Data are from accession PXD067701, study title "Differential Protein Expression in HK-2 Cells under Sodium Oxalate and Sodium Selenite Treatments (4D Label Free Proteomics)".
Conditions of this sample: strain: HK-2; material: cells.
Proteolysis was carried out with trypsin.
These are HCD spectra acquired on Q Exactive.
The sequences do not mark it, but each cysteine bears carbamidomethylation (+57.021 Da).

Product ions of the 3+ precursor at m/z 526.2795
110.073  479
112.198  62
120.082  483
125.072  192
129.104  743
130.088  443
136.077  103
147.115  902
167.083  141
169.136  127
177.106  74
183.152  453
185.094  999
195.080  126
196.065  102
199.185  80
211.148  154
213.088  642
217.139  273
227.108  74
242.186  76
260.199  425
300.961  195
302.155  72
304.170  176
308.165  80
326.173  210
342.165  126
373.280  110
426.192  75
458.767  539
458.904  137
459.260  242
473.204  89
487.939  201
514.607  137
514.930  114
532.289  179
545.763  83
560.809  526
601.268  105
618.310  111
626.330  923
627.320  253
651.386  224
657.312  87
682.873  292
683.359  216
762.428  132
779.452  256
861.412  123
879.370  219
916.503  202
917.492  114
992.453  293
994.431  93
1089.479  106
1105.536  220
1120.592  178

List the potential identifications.
DPIMGFHQMFLLK
Conf.: 99%

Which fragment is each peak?
immonium H at 110.073; immonium F at 120.082; y1-H2O at 129.104; y1-NH3 at 130.088; y1 at 147.115; a2 at 185.094; b2-H2O at 195.080; b2 at 213.088; y2-H2O at 242.186; y2 at 260.199; IMG internal at 302.155; b3-H2O at 308.165; b3 at 326.173; y3 at 373.280; y7++ at 458.767; y8++ at 532.289; y9++ at 560.809; y10++ at 626.330; y5 at 651.386; y11++ at 682.873; y6-NH3 at 762.428; y6 at 779.452; y7 at 916.503; y9 at 1120.592

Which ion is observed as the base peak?
That peak, m/z 185.094, is a2: the first 2 residues (DP), charge 1+, minus CO.

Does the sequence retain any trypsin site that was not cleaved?
Zero missed sites.